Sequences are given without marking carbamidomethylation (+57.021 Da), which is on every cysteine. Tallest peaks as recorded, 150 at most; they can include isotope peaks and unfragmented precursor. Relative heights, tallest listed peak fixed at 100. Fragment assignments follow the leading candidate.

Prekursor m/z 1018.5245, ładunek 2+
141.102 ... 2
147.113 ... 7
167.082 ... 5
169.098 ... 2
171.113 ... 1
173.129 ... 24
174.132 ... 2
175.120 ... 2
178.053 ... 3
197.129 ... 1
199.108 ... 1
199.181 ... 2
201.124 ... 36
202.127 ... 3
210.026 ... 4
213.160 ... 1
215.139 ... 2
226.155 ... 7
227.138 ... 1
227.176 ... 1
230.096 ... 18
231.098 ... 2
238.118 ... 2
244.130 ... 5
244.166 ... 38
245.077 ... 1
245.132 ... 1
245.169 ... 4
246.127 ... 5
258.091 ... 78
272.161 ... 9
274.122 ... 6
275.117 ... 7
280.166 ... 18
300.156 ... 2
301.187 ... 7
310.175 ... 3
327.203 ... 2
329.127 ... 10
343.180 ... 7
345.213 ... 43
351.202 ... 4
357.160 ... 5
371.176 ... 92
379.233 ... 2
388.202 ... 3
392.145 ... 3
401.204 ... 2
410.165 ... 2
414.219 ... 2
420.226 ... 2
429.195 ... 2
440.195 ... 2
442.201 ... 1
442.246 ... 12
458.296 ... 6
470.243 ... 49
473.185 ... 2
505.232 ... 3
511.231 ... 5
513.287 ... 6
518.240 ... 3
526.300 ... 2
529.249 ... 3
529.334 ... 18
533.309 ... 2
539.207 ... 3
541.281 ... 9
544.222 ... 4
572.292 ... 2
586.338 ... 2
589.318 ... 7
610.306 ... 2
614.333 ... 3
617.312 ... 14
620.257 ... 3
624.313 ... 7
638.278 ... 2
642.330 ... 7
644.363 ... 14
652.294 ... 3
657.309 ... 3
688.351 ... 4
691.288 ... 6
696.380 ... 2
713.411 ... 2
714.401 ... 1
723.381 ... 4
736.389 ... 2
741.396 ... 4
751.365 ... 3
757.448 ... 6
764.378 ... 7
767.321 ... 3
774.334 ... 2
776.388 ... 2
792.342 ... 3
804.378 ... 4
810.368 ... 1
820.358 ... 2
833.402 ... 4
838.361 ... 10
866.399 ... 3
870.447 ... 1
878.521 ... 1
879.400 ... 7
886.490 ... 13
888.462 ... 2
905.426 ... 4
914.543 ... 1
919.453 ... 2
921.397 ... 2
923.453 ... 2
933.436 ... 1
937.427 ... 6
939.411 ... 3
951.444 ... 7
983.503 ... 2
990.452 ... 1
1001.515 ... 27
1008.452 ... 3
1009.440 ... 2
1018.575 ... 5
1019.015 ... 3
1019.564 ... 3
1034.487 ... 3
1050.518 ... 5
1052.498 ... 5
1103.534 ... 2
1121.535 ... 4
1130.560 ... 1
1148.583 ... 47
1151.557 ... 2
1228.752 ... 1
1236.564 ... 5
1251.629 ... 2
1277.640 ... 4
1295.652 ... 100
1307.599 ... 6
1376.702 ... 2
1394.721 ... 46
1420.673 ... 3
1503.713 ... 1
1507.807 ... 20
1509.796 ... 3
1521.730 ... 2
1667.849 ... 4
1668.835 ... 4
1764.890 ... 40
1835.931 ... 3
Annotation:
int(AP-CO) 141.102
y1 147.113
int(AP) 169.098
int(TP-CO) 171.113
a2 173.129
a2 M+1 174.132
int(IT-H2O) 197.129
int(TP) 199.108
b2 201.124
b2 M+1 202.127
int(LV) 213.160
int(IT) 215.139
y2-H2O 226.155
y2-NH3 227.138
int(PC-CO) 230.096
int(PC-CO) M+1 231.098
y2 244.166
int(DE) 245.077
y2 M+1 245.169
int(CL-CO) 246.127
int(PC) 258.091
b3 272.161
int(CL) 274.122
int(IDA) 300.156
y3-H2O 327.203
int(APC) 329.127
y3 345.213
b4-H2O 351.202
int(PCL) 371.176
int(FDE) 392.145
int(DAIT) 401.204
y4 458.296
int(PCLV) 470.243
int(FDEI) 505.232
b5-H2O 511.231
b5 529.249
y5 529.334
a6 614.333
int(PCLVF) 617.312
b6-H2O 624.313
b6 642.330
y6 644.363
b7-H2O 723.381
b7 741.396
y7 757.448
int(PCLVFF) 764.378
b8-H2O 870.447
y8 886.490
b8 888.462
y9-H2O 983.503
y9 1001.515
y10 1148.583
y11-H2O 1277.640
y11 1295.652
y12-H2O 1376.702
y12 1394.721
y13 1507.807
y14 1667.849
y15 1764.890
y16 1835.931
Proposed sequence: SLAPCLVFFDEIDAITPK
Certainty: firm
Competing matches: none
Modified residues: only the fixed ones; Elemental formula: C94H146N20O28S; Calculated mass: 2035.0336 Da; Precursor error: +0.4 ppm; Share of listed intensity explained: 73%; Bond coverage: 16 of 17

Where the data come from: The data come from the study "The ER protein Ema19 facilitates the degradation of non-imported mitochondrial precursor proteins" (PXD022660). The study covers Chlamydomonas reinhardtii and Saccharomyces cerevisiae. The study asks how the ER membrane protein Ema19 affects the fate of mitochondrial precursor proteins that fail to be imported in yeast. Conditions of this sample: material: cell lysate; medium: full medium with 2% glucose; extract: GFP-Trap co-immunoprecipitation, on-bead tryptic digest. enzyme=trypsin. Acquired on Q Exactive HF. Fragment peaks have been charge-reduced to 1+ wherever their charge could be determined.